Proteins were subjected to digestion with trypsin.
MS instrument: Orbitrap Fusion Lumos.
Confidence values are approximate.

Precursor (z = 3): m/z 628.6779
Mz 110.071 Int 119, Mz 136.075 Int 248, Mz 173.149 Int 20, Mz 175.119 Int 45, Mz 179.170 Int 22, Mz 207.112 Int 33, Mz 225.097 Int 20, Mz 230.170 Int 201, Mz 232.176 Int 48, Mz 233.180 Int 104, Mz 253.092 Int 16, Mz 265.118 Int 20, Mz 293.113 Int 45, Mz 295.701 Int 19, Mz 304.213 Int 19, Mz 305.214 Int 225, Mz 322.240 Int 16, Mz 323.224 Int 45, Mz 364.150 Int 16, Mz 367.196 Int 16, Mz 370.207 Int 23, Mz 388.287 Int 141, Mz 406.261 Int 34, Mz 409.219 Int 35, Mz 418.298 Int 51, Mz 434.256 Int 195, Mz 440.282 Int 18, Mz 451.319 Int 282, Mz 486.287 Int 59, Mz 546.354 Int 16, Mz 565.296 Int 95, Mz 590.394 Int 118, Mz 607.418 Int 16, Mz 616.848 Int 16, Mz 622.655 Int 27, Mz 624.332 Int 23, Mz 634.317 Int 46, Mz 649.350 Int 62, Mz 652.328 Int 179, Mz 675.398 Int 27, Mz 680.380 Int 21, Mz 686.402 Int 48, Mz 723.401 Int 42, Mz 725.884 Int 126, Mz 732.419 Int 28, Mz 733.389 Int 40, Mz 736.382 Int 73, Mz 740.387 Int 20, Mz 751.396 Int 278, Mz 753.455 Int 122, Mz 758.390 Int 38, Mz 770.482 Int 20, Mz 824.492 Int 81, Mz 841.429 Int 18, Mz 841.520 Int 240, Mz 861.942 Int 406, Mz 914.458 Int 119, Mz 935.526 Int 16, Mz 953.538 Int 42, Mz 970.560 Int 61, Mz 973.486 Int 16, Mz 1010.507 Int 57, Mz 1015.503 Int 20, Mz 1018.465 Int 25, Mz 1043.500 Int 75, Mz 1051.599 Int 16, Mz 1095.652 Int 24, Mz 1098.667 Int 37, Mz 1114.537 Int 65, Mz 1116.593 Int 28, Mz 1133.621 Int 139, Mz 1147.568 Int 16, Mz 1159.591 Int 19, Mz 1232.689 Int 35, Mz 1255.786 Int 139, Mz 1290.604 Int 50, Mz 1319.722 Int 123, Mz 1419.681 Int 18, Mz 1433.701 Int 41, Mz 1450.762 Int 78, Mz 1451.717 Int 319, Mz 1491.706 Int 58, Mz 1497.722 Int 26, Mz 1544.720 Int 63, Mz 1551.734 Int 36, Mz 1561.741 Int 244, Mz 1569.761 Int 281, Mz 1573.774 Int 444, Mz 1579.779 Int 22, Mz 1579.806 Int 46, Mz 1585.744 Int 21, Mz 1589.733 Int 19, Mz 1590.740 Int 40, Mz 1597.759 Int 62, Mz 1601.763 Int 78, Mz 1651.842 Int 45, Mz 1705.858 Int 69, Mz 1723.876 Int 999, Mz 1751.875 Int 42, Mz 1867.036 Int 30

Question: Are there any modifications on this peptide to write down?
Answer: Yes, record a TMTpro tag on the N-terminus and a TMTpro tag on K10.

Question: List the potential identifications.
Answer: (+304.21)-EMSVYEAYRK(+304.21)
Estimated confidence: 99%

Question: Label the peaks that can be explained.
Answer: [(136.075, "immonium Y"), (295.701, "y2-NH3++"), (304.213, "y2++"), (305.214, "whole tag"), (364.150, "int(YEA)"), (406.261, "a1"), (434.256, "b1"), (451.319, "y1"), (565.296, "b2"), (590.394, "y2-NH3"), (607.418, "y2"), (616.848, "y7++"), (624.332, "a3"), (634.317, "b3-H2O"), (652.328, "b3"), (723.401, "a4"), (725.884, "y9++"), (733.389, "b4-H2O"), (751.396, "b4"), (753.455, "y3-NH3"), (770.482, "y3"), (824.492, "y4-NH3"), (841.520, "y4"), (914.458, "b5"), (953.538, "y5-NH3"), (970.560, "y5"), (1015.503, "a6"), (1043.500, "b6"), (1114.537, "b7"), (1116.593, "y6-NH3"), (1133.621, "y6"), (1232.689, "y7"), (1319.722, "y8"), (1433.701, "b9"), (1450.762, "y9")]

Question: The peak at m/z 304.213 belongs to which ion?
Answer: The ion y2++ gives the peak at m/z 304.213; it corresponds to the last 2 residues (RK), charge 2+.